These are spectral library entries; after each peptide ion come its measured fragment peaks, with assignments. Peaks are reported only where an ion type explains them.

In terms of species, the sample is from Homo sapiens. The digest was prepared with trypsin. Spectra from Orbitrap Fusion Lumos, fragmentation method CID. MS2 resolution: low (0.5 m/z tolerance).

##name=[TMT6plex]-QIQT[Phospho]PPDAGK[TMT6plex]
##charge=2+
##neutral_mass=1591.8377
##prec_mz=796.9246
#m/z;Relative intensity;annotation
376.4;5;y1
433.4;4;y2
471.2;7;b2
504.3;17;y3
599.5;5;b3
619.5;7;y4
682.4;100;b4-98
716.4;5;y5
788.0;22;precursor-18^2
813.4;82;y6
814.4;9;y6 13C
896.5;6;y7-98
991.5;5;b7-98
1089.5;8;b7
//
Confidence in the match: 99%